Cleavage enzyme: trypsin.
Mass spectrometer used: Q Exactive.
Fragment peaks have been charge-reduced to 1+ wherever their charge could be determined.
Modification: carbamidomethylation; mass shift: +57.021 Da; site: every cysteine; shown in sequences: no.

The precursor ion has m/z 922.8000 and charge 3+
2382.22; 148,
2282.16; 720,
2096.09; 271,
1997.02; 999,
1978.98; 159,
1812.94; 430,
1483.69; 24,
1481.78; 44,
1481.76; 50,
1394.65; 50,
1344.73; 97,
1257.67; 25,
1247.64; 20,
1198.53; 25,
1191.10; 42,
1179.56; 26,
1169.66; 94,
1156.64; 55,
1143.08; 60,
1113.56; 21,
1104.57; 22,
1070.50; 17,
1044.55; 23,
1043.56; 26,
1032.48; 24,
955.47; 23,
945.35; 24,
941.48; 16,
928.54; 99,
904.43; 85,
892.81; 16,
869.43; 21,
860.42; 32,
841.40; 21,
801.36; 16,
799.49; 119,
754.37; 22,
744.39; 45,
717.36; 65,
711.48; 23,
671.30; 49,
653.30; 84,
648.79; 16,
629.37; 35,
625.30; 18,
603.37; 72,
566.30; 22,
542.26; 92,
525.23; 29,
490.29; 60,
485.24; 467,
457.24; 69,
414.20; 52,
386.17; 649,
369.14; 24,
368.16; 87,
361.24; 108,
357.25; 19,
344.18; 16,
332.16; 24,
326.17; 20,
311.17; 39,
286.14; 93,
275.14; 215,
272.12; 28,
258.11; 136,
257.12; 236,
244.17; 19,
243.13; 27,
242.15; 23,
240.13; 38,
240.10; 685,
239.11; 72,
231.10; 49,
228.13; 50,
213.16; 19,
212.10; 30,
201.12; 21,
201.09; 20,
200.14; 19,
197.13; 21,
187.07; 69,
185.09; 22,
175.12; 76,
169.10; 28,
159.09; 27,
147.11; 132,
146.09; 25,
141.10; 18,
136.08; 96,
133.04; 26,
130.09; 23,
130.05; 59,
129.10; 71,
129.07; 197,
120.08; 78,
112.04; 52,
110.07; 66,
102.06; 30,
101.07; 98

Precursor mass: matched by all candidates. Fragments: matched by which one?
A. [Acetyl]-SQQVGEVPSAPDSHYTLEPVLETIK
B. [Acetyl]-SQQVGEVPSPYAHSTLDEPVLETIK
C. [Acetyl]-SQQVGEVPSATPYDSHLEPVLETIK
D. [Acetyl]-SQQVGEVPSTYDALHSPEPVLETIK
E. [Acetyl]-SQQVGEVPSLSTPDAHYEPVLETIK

Select B ([Acetyl]-SQQVGEVPSPYAHSTLDEPVLETIK). The b and y ions that match come to 17 for A, 20 for B, 17 for C, 17 for D and 17 for E.

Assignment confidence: very strong
Peak identities: {"imm Q": 101.07, "a1": 102.06, "imm H": 110.07, "y1-H2O": 129.10, "b1": 130.05, "y1-NH3": 130.09, "imm Y": 136.08, "y1": 147.11, "PS internal": 185.09, "GE internal": 187.07, "VP internal": 197.13, "QV-CO internal": 200.14, "VL internal": 213.16, "QV internal": 228.13, "ET internal": 231.10, "b2-H2O": 240.10, "LE internal": 243.13, "QQ internal": 257.12, "b2": 258.11, "VGE internal": 286.14, "EVP internal": 326.17, "PYA internal": 332.16, "LET internal": 344.18, "y3": 361.24, "b3-H2O": 368.16, "b3-NH3": 369.14, "b3": 386.17, "QVGE internal": 414.20, "a4": 457.24, "b4": 485.24, "y4": 490.29, "b5-NH3": 525.23, "b5": 542.26, "y5": 603.37, "b6": 671.30, "y7": 799.49, "y8": 928.54, "y17-H2O(2+)": 941.48, "y9": 1043.56, "y20-NH3(2+)": 1104.57, "y10": 1156.64, "y12": 1344.73, "y13": 1481.78, "y16": 1812.94, "y18": 1997.02, "y19": 2096.09, "y21": 2282.16}